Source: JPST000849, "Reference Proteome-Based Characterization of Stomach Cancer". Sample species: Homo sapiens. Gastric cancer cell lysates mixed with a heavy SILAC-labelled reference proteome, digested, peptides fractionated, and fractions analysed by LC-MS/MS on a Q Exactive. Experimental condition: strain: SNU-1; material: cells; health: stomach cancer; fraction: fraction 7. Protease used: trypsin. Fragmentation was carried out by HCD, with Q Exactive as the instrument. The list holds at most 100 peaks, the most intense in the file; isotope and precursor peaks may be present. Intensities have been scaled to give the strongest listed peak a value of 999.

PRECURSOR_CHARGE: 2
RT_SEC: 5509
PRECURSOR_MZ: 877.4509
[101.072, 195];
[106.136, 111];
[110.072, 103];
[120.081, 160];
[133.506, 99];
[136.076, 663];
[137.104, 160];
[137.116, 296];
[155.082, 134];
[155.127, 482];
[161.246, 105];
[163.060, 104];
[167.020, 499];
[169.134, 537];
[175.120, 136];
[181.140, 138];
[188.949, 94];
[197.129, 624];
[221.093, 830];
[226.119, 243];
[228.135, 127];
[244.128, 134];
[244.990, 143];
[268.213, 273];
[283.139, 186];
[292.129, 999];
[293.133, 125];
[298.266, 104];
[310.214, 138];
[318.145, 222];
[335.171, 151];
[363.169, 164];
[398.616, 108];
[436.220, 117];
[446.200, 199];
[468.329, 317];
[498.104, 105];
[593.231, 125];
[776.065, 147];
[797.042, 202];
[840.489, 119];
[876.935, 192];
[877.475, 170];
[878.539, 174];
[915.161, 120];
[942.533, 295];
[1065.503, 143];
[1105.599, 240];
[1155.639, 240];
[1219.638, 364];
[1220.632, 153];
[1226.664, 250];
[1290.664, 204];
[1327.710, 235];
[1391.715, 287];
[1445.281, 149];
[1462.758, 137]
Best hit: YGAATANYM[Oxidation]EVVSLLK[Label:13C(6)15N(2)], probability 99%
Mods: oxidation on M9 and a heavy SILAC label on K16
Formula: C72[13C]6H124N16[15N]2O25S
Monoisotopic mass: 1752.8848 Da
Precursor error: +1.4 ppm
Bond coverage: 10 of 15
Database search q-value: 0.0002
Protein match: Glycerol-3-phosphate dehydrogenase, mitochondrial (GPD2, P43304)
Residues: 239-254
Taxon: Homo sapiens
Observed mass: 1752.887 Da
Residues whose order the peaks leave open: Y1-G2, M9-V12, S13-L14
Fragment assignments:
155.127: y1
268.213: y2
468.329: y4
942.533: y8
1105.599: y9
1219.638: y10
1290.664: y11
1391.715: y12
1462.758: y13
221.093: b2
292.129: b3
363.169: b4
137.116: y1-H2O
878.539: y8-CH4SO
1155.639: y10-CH4SO
446.200: b5-H2O
335.171: a4
226.119: internal-AAT-H2O
244.128: internal-AAT
136.076: imm. Y
293.133: b3 isotope
1220.632: y10 isotope